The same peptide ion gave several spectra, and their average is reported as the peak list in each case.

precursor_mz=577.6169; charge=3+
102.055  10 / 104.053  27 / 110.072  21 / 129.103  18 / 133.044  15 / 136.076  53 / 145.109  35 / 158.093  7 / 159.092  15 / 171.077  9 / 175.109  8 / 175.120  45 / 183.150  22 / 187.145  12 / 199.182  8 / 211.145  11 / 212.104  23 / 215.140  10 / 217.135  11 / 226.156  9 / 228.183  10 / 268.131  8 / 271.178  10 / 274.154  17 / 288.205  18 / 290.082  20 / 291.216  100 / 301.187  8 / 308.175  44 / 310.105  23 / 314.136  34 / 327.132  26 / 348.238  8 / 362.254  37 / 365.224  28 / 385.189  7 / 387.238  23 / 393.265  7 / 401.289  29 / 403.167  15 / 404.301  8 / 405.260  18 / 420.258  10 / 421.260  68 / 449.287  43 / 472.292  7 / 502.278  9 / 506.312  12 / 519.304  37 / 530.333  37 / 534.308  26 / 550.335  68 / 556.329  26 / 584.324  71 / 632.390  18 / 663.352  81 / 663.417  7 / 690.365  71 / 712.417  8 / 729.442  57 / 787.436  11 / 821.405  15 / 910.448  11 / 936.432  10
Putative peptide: [+144.1021]-YIYPNDMC[+57.0215]ELIR [firm]
Calculated monoisotopic mass: 1729.8289 Da
Bond coverage: 10 of 11
Order not shown by the fragments: P4-N5
Fragment matches: y1 at 175.120, y2 at 288.205, y3 at 401.289, y4 at 530.333, y5 at 690.365, y6 at 821.405, y7 at 936.432, b1 at 308.175, b2 at 421.260, b3 at 584.324, b6 at 910.448, y1-17 at 158.093, y2-17 at 271.178, a2 at 393.265, a3 at 556.329, PN internal at 212.104, C[+57.0215]E internal at 290.082, PND internal at 327.132, C[+57.0215]EL internal at 403.167, immonium E at 102.055, immonium M at 104.053, immonium C(cam) at 133.044, immonium Y at 136.076, cleaved tag at 145.109

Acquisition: The sample was taken from Plasmodium falciparum. Note that fragmentation was by HCD.